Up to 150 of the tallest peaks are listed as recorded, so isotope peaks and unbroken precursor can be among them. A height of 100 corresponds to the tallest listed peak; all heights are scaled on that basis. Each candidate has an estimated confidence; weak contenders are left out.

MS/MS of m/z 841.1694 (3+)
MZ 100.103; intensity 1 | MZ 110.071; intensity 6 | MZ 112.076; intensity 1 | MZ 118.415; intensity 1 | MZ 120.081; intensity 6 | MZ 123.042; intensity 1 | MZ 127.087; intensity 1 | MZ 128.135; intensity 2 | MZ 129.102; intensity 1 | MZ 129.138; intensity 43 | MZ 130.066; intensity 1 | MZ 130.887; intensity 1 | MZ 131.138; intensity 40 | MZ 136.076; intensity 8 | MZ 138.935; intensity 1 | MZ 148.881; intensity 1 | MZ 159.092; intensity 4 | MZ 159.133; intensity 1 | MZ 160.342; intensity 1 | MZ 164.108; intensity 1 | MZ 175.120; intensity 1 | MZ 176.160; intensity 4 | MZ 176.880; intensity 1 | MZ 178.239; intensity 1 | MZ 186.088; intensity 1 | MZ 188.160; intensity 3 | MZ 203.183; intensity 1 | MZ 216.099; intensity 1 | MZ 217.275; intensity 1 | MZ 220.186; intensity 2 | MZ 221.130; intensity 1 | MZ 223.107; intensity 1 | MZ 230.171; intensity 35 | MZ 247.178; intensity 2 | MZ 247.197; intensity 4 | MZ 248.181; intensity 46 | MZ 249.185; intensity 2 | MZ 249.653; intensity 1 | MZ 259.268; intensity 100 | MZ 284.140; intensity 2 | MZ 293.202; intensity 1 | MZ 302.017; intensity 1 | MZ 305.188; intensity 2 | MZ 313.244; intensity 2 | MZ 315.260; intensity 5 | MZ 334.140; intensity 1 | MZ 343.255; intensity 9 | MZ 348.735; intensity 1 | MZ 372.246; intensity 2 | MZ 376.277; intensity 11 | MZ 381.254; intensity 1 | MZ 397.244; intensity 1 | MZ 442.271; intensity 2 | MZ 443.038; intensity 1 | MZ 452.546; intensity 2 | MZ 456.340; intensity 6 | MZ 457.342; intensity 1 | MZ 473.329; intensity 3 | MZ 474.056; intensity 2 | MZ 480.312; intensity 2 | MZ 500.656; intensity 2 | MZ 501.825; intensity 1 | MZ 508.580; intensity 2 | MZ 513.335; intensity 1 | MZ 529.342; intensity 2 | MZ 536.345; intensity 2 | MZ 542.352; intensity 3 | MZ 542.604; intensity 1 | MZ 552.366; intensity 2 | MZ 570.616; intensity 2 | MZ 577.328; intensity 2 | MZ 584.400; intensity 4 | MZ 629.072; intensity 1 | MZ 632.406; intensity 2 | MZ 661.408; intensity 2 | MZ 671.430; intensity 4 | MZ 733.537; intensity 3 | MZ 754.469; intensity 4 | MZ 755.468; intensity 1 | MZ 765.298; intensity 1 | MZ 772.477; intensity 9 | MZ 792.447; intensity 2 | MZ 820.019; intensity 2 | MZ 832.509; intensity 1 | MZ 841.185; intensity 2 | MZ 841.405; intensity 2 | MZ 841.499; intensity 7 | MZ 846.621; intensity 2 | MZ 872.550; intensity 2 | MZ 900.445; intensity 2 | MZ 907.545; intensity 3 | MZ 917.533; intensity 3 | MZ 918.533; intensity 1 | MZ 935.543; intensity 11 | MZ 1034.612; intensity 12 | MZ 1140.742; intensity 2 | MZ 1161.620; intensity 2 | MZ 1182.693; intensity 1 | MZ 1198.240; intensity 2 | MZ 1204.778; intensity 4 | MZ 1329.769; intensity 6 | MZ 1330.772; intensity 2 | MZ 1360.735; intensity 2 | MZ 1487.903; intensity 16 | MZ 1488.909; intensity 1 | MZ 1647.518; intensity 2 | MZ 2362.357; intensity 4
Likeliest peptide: [TMT6plex]-LLQSTYVPWTEQLK[TMT6plex]K[TMT6plex] [0.99]
Chemical formula: C110[13C]12H196N23[15N]3O30
Calculated mass: 2520.4924 Da
Intensity explained: 46%
Backbone bonds with an ion: 12 of 14
Protein match: Spore coat protein I (cotI, O34656)
Organism: Bacillus subtilis
Order not fixed by the main ion series: P8-W9, E11-Q12
Fragment assignments: 376.277 is y1+ | 733.537 is y2+ | 846.621 is y3+ | 552.366 is y5++ | 1204.778 is y6+ | 1487.903 is y8+ | 343.255 is b1+ | 456.340 is b2+ | 584.400 is b3+ | 671.430 is b4+ | 772.477 is b5+ | 935.543 is b6+ | 1034.612 is b7+ | 754.469 is b5-H2O+ | 917.533 is b6-H2O+ | 315.260 is a1+ | 907.545 is a6+ | 136.076 is immonium Y | 159.092 is immonium W | 230.171 is cleaved tag | 128.135 is tag reporter | 129.138 is tag reporter | 131.138 is tag reporter | 457.342 is b2+ 13C | 755.468 is b5-H2O+ 13C | 918.533 is b6-H2O+ 13C | 1488.909 is y8+ 13C

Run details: Sample: Bacillus subtilis PY79. Experimental condition: strain: PY79; material: mature spores; extract: high pH reversed-phase peptide fraction; fraction: 7. Protein digestion was performed with trypsin. Analysis was carried out on Orbitrap Fusion.